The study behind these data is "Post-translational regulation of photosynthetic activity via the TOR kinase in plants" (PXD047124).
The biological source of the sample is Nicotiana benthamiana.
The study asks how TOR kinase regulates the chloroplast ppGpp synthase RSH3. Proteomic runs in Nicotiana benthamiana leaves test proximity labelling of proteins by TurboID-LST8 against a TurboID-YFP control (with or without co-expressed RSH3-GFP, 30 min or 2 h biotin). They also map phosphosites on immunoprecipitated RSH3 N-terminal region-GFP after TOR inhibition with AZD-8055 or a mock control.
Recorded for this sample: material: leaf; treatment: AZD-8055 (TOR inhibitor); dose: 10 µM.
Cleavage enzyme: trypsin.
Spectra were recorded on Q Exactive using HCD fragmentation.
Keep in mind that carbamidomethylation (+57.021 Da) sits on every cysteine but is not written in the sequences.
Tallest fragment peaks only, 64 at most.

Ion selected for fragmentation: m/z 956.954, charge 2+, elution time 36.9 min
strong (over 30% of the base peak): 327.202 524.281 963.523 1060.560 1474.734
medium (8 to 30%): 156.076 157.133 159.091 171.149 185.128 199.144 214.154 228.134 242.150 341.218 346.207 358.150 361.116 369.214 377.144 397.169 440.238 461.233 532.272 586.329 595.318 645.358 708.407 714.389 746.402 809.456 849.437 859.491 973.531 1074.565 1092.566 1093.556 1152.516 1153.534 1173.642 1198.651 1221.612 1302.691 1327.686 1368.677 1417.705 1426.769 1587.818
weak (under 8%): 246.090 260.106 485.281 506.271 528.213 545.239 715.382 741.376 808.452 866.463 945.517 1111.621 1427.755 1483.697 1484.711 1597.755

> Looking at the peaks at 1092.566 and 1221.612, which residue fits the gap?
The interval measures 129.046 and matches glutamate (E), residue mass 129.043.

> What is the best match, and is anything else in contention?
AIMNDFEEPGTLAPTGLH, probability 99%

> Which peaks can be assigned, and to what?
* 156.076 = y1
* 524.281 = y5
* 595.318 = y6
* 708.407 = y7
* 809.456 = y8
* 866.463 = y9
* 963.523 = y10
* 1092.566 = y11
* 1221.612 = y12
* 1368.677 = y13
* 1483.697 = y14
* 1597.755 = y15
* 185.128 = b2
* 545.239 = b5
* 506.271 = y5-H2O
* 945.517 = y10-H2O
* 1074.565 = y11-H2O
* 528.213 = b5-NH3
* 157.133 = a2
* 361.116 = internal MND
* 369.214 = internal PGTL
* 377.144 = internal NDF
* 1484.711 = y14 13C

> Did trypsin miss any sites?
None.

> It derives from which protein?
Profilin (LOC104226181, A0A1U7WGL4, Nicotiana sylvestris), residues 49 to 66.

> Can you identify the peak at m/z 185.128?
The identity of the m/z 185.128 peak is b2: the first 2 residues (AI), charge 1+.